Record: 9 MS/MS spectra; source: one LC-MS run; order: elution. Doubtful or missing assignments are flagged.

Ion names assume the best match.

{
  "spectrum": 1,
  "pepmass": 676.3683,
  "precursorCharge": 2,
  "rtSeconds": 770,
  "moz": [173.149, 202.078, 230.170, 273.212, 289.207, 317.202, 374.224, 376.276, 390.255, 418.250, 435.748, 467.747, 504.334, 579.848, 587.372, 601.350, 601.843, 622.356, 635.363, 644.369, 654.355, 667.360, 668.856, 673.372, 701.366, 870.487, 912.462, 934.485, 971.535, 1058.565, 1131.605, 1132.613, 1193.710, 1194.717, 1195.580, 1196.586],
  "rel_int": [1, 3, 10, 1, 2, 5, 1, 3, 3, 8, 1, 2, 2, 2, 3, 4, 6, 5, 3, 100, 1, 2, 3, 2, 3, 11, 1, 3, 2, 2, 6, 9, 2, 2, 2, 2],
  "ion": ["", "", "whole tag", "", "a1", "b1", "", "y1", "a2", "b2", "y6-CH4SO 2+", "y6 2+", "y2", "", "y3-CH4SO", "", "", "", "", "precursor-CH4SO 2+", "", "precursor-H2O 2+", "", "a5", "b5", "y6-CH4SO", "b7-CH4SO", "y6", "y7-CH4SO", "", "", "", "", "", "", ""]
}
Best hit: [TMT6plex]-STPGEM[Oxidation]QK[TMT6plex]
Probability: 80%
Lower-ranked matches: -
Observed mass: 1350.722 Da

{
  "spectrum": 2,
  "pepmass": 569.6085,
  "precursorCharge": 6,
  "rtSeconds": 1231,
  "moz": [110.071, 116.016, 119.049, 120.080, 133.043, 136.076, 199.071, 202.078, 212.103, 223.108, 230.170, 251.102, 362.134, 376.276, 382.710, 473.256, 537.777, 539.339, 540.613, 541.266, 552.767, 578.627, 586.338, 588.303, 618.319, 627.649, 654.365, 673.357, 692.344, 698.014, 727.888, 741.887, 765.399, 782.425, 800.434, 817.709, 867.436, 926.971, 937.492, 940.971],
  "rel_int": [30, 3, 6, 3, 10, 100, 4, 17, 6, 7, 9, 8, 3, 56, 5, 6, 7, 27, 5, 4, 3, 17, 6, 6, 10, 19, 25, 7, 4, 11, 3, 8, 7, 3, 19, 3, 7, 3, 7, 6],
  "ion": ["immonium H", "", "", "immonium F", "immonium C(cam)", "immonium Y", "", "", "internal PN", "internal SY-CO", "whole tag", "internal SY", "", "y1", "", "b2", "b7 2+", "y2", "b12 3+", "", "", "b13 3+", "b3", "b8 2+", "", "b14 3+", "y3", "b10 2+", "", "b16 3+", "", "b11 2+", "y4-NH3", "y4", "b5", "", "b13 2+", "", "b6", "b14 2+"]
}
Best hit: [TMT6plex]-DQLVDHHTAVHHNFPNC[Carbamidomethyl]ESYQN[Deamidated]YK[TMT6plex]
Probability: 90%
Lower-ranked matches: -
Mass error: -0.7 ppm
Observed mass: 3411.607 Da
Stretches of unproven order: D1-Q2, V4-D5, A9-V10, P15-N16, C17-Y20

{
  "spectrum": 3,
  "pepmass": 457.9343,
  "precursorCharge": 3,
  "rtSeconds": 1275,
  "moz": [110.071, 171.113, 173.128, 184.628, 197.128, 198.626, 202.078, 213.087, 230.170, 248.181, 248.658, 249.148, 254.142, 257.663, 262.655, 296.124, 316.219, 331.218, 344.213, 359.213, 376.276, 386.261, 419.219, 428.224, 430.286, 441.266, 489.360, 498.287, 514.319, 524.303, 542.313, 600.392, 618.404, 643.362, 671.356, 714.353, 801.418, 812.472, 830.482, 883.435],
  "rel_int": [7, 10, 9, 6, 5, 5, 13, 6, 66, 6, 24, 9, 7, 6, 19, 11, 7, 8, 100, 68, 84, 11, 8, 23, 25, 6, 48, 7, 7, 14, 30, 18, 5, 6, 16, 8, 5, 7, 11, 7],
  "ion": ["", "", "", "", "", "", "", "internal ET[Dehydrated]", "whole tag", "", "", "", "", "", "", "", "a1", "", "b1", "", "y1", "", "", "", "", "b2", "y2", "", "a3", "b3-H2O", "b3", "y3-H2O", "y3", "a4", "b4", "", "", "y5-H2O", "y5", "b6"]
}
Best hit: [TMT6plex]-NPTET[Dehydrated]ELK[TMT6plex]
Probability: 85%
Lower-ranked matches: -
Mass error: -0.0 ppm
Observed mass: 1370.781 Da
Stretches of unproven order: none

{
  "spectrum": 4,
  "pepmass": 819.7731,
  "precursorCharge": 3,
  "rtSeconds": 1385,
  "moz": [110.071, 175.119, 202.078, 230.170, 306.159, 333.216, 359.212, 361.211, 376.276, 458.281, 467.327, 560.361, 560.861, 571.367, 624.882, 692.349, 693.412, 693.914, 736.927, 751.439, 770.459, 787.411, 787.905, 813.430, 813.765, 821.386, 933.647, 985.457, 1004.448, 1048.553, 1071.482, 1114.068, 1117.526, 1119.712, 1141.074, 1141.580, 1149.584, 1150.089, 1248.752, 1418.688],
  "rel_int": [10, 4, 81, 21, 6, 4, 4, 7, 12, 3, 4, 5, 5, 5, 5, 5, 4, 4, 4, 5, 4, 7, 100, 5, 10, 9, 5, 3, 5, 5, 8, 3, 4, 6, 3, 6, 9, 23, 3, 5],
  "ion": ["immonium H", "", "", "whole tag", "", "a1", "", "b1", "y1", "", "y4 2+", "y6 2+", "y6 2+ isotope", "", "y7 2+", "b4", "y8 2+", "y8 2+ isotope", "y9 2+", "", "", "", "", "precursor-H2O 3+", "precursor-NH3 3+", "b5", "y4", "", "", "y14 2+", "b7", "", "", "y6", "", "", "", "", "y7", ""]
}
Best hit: [TMT6plex]-MTTEEYSHEGESLK[TMT6plex]K[TMT6plex] with an M+1 precursor
Probability: 99%
Lower-ranked matches: -
Observed mass: 2456.297 Da (M+1 peak)
Stretches of unproven order: T2-E4, G10-E11, S12-K14

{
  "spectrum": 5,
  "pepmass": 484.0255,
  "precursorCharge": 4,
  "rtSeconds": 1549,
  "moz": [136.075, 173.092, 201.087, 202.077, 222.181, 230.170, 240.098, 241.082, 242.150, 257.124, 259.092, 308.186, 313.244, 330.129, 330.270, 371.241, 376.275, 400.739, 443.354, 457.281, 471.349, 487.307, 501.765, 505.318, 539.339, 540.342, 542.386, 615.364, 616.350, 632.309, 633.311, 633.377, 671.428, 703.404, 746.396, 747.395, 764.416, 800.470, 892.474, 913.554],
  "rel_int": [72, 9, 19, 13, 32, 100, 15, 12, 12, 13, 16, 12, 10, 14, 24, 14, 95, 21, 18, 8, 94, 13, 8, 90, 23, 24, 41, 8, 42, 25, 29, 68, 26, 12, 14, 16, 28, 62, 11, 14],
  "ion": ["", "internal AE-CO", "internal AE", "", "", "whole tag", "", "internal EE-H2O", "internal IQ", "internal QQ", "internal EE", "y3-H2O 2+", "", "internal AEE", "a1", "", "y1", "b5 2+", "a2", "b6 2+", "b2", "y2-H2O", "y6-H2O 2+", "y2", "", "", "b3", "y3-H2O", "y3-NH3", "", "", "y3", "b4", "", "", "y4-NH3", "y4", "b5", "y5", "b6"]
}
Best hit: K[TMT6plex]LAEEIQQMQEK[TMT6plex]
Probability: 98%
Lower-ranked matches: -
Mass error: -1.4 ppm
Protein: OmpH family outer membrane protein (EU348_12730, A0A411DNX3)
Observed mass: 1932.073 Da
Stretches of unproven order: K1-L2

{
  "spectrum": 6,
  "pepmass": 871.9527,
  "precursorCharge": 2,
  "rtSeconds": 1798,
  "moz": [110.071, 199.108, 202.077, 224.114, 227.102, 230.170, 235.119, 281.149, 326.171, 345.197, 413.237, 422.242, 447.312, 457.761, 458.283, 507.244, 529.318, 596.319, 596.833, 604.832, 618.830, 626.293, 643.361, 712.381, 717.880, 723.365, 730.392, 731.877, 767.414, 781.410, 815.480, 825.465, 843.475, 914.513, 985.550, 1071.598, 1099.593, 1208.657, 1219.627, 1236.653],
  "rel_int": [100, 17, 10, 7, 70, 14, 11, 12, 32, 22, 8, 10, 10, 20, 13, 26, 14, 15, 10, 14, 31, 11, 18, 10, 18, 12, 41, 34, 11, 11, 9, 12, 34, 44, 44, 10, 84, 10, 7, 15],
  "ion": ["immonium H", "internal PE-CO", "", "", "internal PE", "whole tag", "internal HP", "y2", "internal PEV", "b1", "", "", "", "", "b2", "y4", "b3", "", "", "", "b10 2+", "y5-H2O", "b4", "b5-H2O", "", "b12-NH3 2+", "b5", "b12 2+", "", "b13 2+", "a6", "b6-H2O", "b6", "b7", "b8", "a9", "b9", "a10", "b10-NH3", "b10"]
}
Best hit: [TMT6plex]-DIANSIAANHPEVY
Probability: 99%
Lower-ranked matches: -
Mass error: +4.0 ppm
Observed mass: 1741.891 Da
Specificity: one end was not made by the enzyme
Stretches of unproven order: P11-E12

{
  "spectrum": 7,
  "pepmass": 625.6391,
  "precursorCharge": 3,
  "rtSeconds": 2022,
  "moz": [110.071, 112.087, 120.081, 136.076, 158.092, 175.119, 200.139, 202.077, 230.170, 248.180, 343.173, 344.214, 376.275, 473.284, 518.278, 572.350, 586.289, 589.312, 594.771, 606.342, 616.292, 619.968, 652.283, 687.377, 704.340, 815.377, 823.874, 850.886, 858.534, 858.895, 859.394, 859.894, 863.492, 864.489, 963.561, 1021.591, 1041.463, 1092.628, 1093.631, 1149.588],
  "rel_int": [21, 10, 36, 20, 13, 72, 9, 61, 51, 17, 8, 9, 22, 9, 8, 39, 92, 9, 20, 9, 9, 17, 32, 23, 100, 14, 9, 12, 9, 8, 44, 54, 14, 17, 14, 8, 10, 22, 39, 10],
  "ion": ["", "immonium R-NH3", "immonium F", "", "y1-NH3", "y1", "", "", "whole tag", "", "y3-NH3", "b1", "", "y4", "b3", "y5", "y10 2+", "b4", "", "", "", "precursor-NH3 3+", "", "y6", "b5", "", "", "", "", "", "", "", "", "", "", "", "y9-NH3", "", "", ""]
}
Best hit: [TMT6plex]-NSSADLSFDDVINAR and a sodium ion in place of a proton (+21.982 Da), position not fixed by the fragments
Probability: 90%
Lower-ranked matches: -
Protein: Gliding motility protein GldN (gldN, A0A411DPY1)
Observed mass: 1873.895 Da

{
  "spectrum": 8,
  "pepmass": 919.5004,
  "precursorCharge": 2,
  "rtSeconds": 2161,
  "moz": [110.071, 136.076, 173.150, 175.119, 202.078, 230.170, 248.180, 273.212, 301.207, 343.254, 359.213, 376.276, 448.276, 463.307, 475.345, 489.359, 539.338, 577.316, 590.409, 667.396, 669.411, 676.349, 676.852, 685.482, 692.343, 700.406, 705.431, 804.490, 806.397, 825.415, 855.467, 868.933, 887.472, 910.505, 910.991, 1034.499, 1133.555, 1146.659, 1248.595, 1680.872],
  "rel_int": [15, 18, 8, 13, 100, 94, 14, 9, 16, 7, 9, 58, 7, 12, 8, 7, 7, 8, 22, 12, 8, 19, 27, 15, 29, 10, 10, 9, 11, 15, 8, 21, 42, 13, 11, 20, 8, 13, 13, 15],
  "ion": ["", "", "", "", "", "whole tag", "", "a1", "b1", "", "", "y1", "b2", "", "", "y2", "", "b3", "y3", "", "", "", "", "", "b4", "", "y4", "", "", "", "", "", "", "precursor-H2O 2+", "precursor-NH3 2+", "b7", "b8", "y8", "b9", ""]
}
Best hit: [TMT6plex]-AFEDLNN[Deamidated]VDTLK[TMT6plex]
Probability: 80%
Lower-ranked matches: [TMT6plex]-AFEDLN[Deamidated]NVDTLK[TMT6plex] (confidence 15%)
Same sequence; the site is what is uncertain.
Protein: Fructose-bisphosphate aldolase (fbaA, A0A411DRX4)
Observed mass: 1836.986 Da

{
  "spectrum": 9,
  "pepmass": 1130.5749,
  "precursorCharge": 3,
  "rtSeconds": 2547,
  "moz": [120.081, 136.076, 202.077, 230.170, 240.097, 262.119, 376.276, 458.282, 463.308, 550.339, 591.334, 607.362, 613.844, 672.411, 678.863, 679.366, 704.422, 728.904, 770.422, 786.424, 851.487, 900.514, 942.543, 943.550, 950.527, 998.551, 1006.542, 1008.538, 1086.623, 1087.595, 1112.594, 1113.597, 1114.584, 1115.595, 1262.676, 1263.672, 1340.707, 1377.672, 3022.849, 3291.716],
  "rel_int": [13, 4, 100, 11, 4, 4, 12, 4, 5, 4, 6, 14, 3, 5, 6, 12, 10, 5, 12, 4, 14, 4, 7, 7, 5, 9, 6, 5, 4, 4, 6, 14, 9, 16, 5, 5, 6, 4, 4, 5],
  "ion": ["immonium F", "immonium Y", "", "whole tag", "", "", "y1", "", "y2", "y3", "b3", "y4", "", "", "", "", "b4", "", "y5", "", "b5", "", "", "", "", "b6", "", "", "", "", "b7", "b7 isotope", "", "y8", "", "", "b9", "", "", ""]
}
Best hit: [TMT6plex]-VFDLFFNLDATEEQLDFPTFYGSSK[TMT6plex] with an M+1 precursor
Probability: 99%
Lower-ranked matches: -
Observed mass: 3388.703 Da (M+1 peak)
Stretches of unproven order: V1-D3, L8-D9, A10-F17, P18-F20

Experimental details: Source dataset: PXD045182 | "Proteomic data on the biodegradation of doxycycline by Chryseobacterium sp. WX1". The sample derives from Chryseobacterium sp. P567. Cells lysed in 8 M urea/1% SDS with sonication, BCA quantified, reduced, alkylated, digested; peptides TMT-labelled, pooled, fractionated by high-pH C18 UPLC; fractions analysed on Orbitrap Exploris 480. Conditions of this sample: strain: WX1; material: cells; time: 24 h; medium: doxycycline degradation medium. Peptides were generated by digestion with trypsin. Instrument and fragmentation method: Orbitrap Exploris 480, HCD.